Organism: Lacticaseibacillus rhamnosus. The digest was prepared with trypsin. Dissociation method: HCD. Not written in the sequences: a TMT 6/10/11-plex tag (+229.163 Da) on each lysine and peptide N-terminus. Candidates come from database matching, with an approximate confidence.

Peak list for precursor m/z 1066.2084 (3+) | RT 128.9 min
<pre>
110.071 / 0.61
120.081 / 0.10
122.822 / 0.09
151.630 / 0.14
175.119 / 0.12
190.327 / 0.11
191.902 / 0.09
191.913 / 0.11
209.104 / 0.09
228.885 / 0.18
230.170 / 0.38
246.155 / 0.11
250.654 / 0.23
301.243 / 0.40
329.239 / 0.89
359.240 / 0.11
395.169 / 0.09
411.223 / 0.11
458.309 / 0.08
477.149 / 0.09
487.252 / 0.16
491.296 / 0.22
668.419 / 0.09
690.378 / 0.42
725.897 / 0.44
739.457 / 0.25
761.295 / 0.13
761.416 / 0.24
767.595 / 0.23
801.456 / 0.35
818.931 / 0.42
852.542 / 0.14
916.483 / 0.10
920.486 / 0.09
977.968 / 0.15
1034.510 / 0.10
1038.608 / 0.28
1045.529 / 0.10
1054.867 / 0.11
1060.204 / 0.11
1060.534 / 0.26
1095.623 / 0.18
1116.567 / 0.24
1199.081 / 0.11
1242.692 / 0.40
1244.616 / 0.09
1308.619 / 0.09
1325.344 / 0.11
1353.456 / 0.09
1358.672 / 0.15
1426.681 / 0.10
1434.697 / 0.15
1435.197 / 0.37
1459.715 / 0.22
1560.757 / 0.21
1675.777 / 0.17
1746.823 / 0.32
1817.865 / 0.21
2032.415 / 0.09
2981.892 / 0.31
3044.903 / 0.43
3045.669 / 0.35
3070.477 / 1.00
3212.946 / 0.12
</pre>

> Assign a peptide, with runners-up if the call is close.
VPIEAIADGFHAADTTNQAEDSQQVIAR
Reliability: 99%

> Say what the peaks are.
immonium H = 110.071, immonium F = 120.081, y(1) = 175.119, HA internal = 209.104, tag ion = 230.170, y(2) = 246.155, a(1) = 301.243, b(1) = 329.239, y(3) = 359.240, HAAD internal = 395.169, PIEA internal = 411.223, y(4) = 458.309, b(4) = 668.419, b(11)^2 = 690.378, b(12)^2 = 725.897, b(5) = 739.457, b(13)^2 = 761.416, y(7) = 801.456, b(14)^2 = 818.931, b(6) = 852.542, y(8) = 916.483, y(18)^2 = 977.968, b(8) = 1038.608, y(9) = 1045.529, precursor-H2O^3 = 1060.204, precursor-NH3^3 = 1060.534, b(9) = 1095.623, y(10) = 1116.567, b(10) = 1242.692, y(11) = 1244.616, y(12) = 1358.672, y(27)^2 = 1434.697, y(27)^2 M+1 = 1435.197, y(13) = 1459.715, y(14) = 1560.757, y(15) = 1675.777, y(16) = 1746.823, y(17) = 1817.865

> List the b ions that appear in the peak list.
b1, b4, b5, b6, b8, b9, b10, b11, b12, b13 and b14.